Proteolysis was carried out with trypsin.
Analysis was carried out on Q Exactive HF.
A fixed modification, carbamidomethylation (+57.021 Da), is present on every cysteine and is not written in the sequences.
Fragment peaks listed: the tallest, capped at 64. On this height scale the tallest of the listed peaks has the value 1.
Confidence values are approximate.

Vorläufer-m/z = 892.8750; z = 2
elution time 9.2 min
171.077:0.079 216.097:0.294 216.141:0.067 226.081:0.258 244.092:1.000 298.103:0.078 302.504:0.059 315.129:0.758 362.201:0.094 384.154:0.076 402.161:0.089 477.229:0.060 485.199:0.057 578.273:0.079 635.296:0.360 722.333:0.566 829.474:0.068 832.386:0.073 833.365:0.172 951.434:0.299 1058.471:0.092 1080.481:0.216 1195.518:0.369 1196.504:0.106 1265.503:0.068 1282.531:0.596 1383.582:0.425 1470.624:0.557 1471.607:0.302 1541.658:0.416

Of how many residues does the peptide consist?
It contains 17 residues.

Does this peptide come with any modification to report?
No, there is none to report.

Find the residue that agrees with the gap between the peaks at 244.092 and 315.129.
Gap: 71.037 | Match: alanine (A) | Residue mass: 71.037

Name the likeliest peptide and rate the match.
NEASTSDETQSGTDNTK
How sure: very high
Alternative assignments: -

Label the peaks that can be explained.
216.097: a2; 226.081: b2-H2O; 244.092: b2; 298.103: b3-NH3; 315.129: b3; 362.201: y3; 384.154: b4-H2O; 402.161: b4; 477.229: y4; 485.199: b5-H2O; 578.273: y5; 635.296: y6; 722.333: y7; 832.386: y8-H2O; 833.365: y8-NH3; 951.434: y9; 1080.481: y10; 1195.518: y11; 1265.503: y12-NH3; 1282.531: y12; 1383.582: y13; 1470.624: y14; 1541.658: y15

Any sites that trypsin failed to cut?
Zero missed sites.

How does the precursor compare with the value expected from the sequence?
The theoretical value, m/z 892.8745, yields a relative error of +0.6 ppm.